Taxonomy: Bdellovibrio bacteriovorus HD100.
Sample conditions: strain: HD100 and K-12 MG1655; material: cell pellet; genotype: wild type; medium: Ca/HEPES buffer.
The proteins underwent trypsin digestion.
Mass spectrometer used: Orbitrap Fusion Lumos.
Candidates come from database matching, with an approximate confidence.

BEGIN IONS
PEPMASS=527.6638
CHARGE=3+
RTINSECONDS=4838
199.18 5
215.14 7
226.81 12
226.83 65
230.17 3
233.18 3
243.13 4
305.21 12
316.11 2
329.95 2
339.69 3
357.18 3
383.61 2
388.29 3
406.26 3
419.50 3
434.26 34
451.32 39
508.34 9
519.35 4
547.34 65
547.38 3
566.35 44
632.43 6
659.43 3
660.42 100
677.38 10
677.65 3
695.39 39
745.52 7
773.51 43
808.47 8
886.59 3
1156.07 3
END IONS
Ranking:
1. (tmtpro)-EILLLEDK(tmtpro) (0.99)
Mods: a TMTpro tag on the N-terminus and a TMTpro tag on K8
Monoisotopic mass: 1579.9682 Da
Precursor mass error: +0.9 ppm
Bonds covered: 7 of 7
Species: Bdellovibrio bacteriovorus
Interpreted peaks: 660.42 = b3; 547.34 = b2; 566.35 = y2; 773.51 = b4; 695.39 = y3; 451.32 = y1; 434.26 = b1; 305.21 = tag ion; 677.38 = y3-H2O; 808.47 = y4; 215.14 = int. LE-CO; 632.43 = a3; 519.35 = a2; 243.13 = int. LE; 406.26 = a1; 886.59 = b5